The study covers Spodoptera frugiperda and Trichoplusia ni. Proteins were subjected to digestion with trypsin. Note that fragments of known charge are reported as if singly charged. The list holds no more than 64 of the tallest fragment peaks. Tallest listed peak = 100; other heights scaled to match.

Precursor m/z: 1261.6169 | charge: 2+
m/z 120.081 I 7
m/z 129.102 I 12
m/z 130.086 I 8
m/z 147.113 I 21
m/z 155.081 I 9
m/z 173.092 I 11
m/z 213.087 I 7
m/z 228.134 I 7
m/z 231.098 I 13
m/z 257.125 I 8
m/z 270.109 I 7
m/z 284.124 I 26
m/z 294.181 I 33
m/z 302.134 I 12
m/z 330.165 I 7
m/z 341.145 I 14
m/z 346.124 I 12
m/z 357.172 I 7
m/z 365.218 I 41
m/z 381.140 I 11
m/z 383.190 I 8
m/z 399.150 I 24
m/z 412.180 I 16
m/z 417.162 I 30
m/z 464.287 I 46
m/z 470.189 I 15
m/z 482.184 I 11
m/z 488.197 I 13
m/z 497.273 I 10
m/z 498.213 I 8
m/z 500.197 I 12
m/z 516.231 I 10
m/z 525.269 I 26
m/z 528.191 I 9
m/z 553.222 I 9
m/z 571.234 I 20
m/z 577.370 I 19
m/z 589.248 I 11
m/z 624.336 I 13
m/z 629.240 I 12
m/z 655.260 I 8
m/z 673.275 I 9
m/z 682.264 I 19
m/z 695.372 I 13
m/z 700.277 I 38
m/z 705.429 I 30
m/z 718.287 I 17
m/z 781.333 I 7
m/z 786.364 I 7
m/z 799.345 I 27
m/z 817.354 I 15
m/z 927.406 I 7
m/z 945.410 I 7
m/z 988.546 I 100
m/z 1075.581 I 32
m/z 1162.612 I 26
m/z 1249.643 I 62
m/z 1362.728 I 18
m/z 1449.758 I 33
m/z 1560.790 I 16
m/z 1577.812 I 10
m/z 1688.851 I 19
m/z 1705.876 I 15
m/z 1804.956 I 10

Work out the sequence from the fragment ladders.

Precursor neutral mass is 2521.219 Da (m/z 1261.6169, charge state 2+).

y series, reading in from the C-terminus, initial value water plus a proton (19.018):
y1 147.113: +128.095 = K
y2 294.181: +147.068 = F
y3 365.218: +71.037 = A
y4 464.287: +99.069 = V
y5 577.370: +113.083 = L/I
y 705.429: +128.059 = a mass that would fit Q, or A + G
y 988.546: +283.117 = a mass that would fit P + W
y 1075.581: +87.035 = S
y 1162.612: +87.031 = S
y 1249.643: +87.031 = S
y 1362.728: +113.085 = L/I
y 1449.758: +87.030 = S
y 1577.812: +128.054 = Q
y 1705.876: +128.064 = Q
y 1804.956: +99.080 = V
Interval from the last y ion to the full peptide (MH+): 717.27 = a gap, not read here

b series, read from the N-terminus, beginning at a proton (1.007):
b2 173.092: +172.085 = a mass that would fit A + T
b3 302.134: +129.042 = E
b4 417.162: +115.028 = D
b5 488.197: +71.035 = A
b6 589.248: +101.051 = T
b7 718.287: +129.039 = E
b8 817.354: +99.067 = V
b9 945.410: +128.056 = Q

The steps fix [172.085]EDATEVQQSLSSS[283.117][128.059]LVAFK, where a mass stands for residues that they leave open. L = Leu or Ile.

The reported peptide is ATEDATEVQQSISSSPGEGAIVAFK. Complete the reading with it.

172.085: AT, 172.085 by calculation
283.117: PGE, 283.117 by calculation
128.059: GA, 128.059 by calculation
Calculated mass 2521.218 Da; observed 2521.219 Da.

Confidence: confident
Matched peaks: 988.546: y10+ | 1249.643: y13+ | 464.287: y4+ | 365.218: y3+ | 700.277: b7-H2O+ | 1449.758: y15+ | 294.181: y2+ | 1075.581: y11+ | 705.429: y7+ | 417.162: b4+ | 799.345: b8-H2O+ | 1162.612: y12+ | 525.269: int PGEGAI | 284.124: b3-H2O+ | 399.150: b4-H2O+ | 147.113: y1+ | 571.234: b6-H2O+ | 577.370: y5+ | 1688.851: y17-NH3+ | 1362.728: y14+ | 718.287: b7+ | 412.180: int PGEGA | 1560.790: y16-NH3+ | 470.189: b5-H2O+ | 817.354: b8+ | 1705.876: y17+ | 341.145: int PGEG | 488.197: b5+ | 231.098: int TE | 302.134: b3+ | 129.102: y1-H2O+ | 346.124: int TED | 173.092: b2+ | 589.248: b6+ | 1804.956: y18+ | 1577.812: y16+ | 155.081: b2-H2O+ | 257.125: int QQ | 130.086: y1-NH3+ | 120.081: immonium F | 927.406: b9-H2O+ | 213.087: int TE-H2O | 228.134: int VQ | 945.410: b9+ | 330.165: int TEV